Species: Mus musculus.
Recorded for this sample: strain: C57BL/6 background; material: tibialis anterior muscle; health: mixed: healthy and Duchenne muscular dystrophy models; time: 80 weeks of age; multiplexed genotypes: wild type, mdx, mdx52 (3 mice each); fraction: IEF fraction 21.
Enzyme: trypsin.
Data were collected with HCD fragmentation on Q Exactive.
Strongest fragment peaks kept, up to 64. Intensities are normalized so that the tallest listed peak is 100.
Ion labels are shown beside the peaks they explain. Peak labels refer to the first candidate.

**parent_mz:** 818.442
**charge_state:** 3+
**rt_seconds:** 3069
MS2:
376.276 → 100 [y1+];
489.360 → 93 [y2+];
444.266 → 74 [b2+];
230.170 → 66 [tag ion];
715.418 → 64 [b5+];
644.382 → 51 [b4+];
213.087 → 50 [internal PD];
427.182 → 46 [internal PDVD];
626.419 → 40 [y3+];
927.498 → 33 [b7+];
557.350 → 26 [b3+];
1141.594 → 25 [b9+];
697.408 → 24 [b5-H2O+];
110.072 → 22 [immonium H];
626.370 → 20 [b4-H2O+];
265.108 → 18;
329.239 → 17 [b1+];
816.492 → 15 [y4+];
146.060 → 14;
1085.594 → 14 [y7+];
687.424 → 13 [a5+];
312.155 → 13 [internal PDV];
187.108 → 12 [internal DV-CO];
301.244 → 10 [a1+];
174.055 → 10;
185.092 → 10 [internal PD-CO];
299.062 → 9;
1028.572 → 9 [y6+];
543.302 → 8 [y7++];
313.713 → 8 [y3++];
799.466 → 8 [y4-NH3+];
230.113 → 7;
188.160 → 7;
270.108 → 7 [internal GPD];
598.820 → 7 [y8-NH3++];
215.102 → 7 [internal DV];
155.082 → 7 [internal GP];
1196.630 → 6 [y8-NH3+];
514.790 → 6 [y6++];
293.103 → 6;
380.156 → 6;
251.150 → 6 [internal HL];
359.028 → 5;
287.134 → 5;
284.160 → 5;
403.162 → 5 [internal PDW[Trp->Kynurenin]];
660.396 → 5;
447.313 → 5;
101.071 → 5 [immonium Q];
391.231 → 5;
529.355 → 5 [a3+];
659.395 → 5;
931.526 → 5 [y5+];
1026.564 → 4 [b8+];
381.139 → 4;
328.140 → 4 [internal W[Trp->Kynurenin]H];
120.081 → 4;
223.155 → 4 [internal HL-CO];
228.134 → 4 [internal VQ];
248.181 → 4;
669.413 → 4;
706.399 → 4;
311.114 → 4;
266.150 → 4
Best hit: [TMT6plex]-VDISAPDVDVQGPDW[Trp->Kynurenin]HLK[TMT6plex]
Conf.: strong
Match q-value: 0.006
Measured neutral mass: 2452.304 Da